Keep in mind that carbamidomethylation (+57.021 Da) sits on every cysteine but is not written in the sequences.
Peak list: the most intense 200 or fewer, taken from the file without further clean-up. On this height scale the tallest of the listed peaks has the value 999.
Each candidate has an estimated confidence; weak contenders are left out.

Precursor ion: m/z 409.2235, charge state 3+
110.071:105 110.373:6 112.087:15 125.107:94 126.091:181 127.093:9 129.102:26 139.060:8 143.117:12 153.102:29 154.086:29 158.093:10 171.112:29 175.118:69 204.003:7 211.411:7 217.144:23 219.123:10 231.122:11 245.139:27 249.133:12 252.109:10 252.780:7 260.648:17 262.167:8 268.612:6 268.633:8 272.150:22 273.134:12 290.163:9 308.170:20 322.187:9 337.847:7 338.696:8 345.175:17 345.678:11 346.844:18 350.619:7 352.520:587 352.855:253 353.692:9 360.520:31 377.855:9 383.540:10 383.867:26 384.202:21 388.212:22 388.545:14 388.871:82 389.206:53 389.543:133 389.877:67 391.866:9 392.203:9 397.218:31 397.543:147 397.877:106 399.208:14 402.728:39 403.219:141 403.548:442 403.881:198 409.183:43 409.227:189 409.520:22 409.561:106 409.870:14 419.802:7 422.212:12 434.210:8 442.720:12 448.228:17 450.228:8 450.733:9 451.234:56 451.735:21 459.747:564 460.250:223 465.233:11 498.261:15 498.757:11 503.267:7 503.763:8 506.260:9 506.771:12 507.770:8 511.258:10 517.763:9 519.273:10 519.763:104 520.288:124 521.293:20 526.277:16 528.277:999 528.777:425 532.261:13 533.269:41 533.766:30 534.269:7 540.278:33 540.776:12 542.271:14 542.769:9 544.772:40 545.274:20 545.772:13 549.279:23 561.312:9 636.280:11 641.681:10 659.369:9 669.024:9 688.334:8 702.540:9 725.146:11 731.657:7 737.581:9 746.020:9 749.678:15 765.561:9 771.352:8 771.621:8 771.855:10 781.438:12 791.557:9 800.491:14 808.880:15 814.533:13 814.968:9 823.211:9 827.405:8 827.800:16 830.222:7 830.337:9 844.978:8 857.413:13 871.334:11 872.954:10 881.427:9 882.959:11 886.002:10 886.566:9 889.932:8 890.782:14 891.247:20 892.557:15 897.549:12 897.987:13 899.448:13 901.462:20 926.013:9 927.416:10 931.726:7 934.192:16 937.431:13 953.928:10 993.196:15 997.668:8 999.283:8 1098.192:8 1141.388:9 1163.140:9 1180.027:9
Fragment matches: 110.071 (imm. H); 112.087 (imm. R-NH3); 143.117 (a1); 158.093 (y1-NH3); 171.112 (b1); 175.118 (y1); 252.109 (internal-HN); 260.648 (y4(2+)); 290.163 (b2-H2O); 308.170 (b2); 322.187 (y2); 338.696 (y5(2+)); 345.175 (b5-NH3(2+)); 345.678 (b5-NH3(2+) 13C); 352.520 (y8(3+)); 352.855 (y8(3+) 13C); 353.692 (b5(2+)); 399.208 (internal-NQR); 402.728 (y6(2+)); 403.219 (p-H2O(3+)); 403.548 (p-NH3(3+)); 403.881 (p-NH3(3+) 13C); 422.212 (b3); 451.234 (y7-NH3(2+)); 451.735 (y7-NH3(2+) 13C); 459.747 (y7(2+)); 460.250 (y7(2+) 13C); 503.267 (y4-NH3); 517.763 (b8-NH3(2+)); 519.273 (y8-H2O(2+)); 519.763 (y8-NH3(2+)); 520.288 (y4); 521.293 (y4 13C); 526.277 (b8(2+)); 528.277 (y8(2+)); 528.777 (y8(2+) 13C); 532.261 (b4-H2O); 659.369 (y5-NH3); 901.462 (y7-NH3)
Peptide call: (ac)-KHNQRPTFR
Confidence: strong, 95%
Calculated monoisotopic mass: 1224.6476 Da
Mass error: +0.9 ppm
Share of listed intensity explained: 64%
Cleavages seen: 7 of 8
Organism: Homo sapiens
Residues the ladder does not order: P6-T7

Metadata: Species: Homo sapiens. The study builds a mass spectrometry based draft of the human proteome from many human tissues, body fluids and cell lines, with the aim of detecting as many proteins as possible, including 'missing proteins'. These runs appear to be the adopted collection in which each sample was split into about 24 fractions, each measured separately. Proteins were proteolysed with trypsin. The technique used to fragment the peptides was HCD.